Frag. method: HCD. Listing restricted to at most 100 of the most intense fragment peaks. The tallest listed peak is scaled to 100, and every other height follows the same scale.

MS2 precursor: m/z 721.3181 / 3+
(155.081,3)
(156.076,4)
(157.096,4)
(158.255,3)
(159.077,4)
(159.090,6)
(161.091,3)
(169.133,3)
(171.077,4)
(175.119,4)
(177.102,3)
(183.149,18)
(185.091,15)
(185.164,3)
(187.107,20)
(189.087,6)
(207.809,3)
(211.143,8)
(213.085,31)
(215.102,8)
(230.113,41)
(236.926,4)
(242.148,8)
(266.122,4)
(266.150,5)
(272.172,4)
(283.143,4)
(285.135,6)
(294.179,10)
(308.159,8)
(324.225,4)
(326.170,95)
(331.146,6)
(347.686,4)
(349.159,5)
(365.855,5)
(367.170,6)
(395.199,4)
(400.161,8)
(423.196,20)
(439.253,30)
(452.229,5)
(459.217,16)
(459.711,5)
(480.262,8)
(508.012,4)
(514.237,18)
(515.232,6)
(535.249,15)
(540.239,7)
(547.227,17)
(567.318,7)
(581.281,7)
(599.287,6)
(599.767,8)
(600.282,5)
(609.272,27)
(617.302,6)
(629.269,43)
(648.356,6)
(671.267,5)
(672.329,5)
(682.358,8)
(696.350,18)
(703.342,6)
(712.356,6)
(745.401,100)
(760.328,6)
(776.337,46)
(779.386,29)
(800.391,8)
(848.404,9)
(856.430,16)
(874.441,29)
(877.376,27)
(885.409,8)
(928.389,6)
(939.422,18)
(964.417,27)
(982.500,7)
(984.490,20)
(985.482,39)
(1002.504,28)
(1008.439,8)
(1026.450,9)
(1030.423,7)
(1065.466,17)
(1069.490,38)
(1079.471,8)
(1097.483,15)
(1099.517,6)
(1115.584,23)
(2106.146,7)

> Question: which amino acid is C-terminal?
N, that is, asparagine.

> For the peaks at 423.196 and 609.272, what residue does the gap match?
Difference 186.076, in line with tryptophan (W) (residue mass 186.079).

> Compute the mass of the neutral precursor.
2160.932 Da = 3 × (m/z − 1.00728).

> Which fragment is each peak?
- y6, 776.337
- y5, 629.269
- y2, 230.113
- a10, 1069.490
- y2-NH3, 213.085
- b7, 779.386
- b5, 609.272
- y7, 877.376
- y8, 964.417
- a2, 187.107
- b4, 423.196
- b8, 939.422
- y4, 514.237
- y9, 1065.466
- int FN[Deamidated]FH, 547.227
- b10, 1097.483
- b9, 1026.450
- b10-H2O, 1079.471
- int N[Deamidated]FH, 400.161
- b11^2+, 599.767
- b2, 215.102
- b9-H2O, 1008.439
- a5, 581.281
- b10-H2O^2+, 540.239
- imm(W), 159.090
- int LGC[Carbamidomethyl], 331.146
- y3, 367.170

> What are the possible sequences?
- DVAHWLGC[Carbamidomethyl]SATSTFN[Deamidated]FHPN (0.99)

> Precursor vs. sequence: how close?
We calculate m/z 721.3181, so the error is +0.1 ppm.

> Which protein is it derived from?
U5 small nuclear ribonucleoprotein 200 kDa helicase (SNRNP200, O75643), residues 1499 to 1517.